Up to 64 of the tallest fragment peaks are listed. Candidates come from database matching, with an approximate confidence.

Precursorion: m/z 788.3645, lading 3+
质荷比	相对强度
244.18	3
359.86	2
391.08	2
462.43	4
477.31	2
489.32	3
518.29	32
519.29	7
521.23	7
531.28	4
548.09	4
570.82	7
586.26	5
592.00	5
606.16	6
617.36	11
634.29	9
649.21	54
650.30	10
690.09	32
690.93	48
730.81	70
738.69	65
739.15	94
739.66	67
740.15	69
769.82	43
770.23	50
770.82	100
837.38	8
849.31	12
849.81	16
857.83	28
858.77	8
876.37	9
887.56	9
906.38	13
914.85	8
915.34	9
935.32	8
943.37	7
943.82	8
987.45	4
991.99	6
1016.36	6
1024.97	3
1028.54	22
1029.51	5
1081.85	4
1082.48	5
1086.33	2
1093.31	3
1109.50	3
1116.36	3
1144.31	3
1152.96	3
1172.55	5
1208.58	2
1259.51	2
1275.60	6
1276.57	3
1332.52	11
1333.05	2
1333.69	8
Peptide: LSYINTHNSNDNNNLMGSQAR
Certainty: 90%
Molecular formula: C95H151N33O36S
Monoisotopic mass: 2362.0720 Da
Bond coverage: 6 of 20
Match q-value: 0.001
Measured neutral mass: 2362.072 Da
Order taken from the database: L1-I4, N5-N8, S9-D11, N14-L15, G17-R21
Peak labels:
477.31,b4
518.29,y5
519.29,y5 isotope
649.21,y6
650.30,y6 isotope
849.31,b15-H2O++ or b15-NH3++
857.83,b15++
876.37,y8
915.34,a8 or b16-NH3++
935.32,y17-H2O++ or y17-NH3++
943.37,b8
943.82,y17++
1259.51,b11

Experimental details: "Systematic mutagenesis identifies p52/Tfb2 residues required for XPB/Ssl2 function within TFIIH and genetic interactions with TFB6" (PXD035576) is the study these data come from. Species: Saccharomyces cerevisiae. Rad3-protein A IgG-Dynabead pull-down from whole-cell extract, TEV elution, S-Trap trypsin digestion; Easy nLC1000 C18 nano-LC, 60 min gradient; Orbitrap Eclipse DDA with ion-trap CID MS2; MaxQuant label-free iBAQ. The enzyme used for digestion was trypsin. Measurements were performed with Orbitrap Eclipse as the instrument. Low-resolution MS/MS; allow 0.5 m/z on fragment masses.